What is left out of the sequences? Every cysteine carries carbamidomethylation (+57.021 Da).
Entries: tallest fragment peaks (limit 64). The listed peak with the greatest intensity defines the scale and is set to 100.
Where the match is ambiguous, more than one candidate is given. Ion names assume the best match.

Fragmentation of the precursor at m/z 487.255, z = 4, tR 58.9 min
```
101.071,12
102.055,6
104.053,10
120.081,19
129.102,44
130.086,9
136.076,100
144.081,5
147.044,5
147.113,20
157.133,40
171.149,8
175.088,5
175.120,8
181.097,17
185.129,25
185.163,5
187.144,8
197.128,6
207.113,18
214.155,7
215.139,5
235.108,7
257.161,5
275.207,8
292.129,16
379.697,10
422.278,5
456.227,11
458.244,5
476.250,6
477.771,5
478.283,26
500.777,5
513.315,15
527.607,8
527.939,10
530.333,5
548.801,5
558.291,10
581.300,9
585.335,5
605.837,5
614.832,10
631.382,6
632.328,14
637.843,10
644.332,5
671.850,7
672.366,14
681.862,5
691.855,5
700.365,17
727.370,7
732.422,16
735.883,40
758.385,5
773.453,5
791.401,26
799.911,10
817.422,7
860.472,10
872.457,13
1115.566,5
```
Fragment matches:
Q immonium: 101.071
E immonium: 102.055
F immonium: 120.081
y1-H2O: 129.102
y1-NH3: 130.086
Y immonium: 136.076
y1: 147.113
a2: 157.133
b2: 185.129
int. AY-CO: 207.113
int. AY: 235.108
y2: 275.207
int. YQ: 292.129
y3: 422.278
b4-H2O: 458.244
b4: 476.250
y8++: 500.777
y9++: 558.291
y4: 585.335
y10++: 614.832
y11++: 671.850
y5: 672.366
y12-NH3++: 691.855
y12++: 700.365
y13-NH3++: 727.370
y13++: 735.883
y14-NH3++: 791.401
y14++: 799.911
y7: 872.457
y9: 1115.566
Matches: {"LAYQAGNLDKAESYFKK": "50%", "LAYQAGNIDKAESYFKK": "50%"}
Measured neutral mass: 1944.991 Da

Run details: The proteins underwent trypsin digestion. MS2 spectra: HCD, acquired on Orbitrap Exploris 480.